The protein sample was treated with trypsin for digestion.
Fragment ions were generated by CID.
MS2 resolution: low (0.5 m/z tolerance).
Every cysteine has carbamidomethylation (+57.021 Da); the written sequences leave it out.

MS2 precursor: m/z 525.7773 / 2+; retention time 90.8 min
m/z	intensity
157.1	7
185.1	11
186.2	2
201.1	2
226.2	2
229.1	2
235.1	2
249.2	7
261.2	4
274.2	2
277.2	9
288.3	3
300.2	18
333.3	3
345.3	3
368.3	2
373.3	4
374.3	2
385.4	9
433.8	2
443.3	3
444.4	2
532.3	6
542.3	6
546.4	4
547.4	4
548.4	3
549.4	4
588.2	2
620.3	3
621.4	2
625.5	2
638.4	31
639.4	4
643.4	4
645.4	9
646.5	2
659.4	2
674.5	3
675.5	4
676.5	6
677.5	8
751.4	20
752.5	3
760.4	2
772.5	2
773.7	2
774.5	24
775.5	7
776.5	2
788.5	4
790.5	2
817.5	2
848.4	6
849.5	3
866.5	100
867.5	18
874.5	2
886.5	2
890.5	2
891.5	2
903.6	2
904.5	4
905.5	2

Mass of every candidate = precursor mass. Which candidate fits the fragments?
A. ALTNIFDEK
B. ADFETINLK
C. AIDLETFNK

Candidate C. Matched b and y ions stand at 5 for A, 4 for B and 11 for C.

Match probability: 99%
Labelled peaks: 157.1 [a2], 185.1 [b2], 261.2 [y2], 300.2 [b3], 385.4 [a4], 433.8 [y7++], 542.3 [b5], 620.3 [y5-H2O], 638.4 [y5], 639.4 [y5 isotope], 643.4 [b6], 751.4 [y6], 752.5 [y6 isotope], 772.5 [b7-H2O], 790.5 [b7], 848.4 [y7-H2O], 866.5 [y7], 867.5 [y7 isotope], 904.5 [b8], 905.5 [b8 isotope]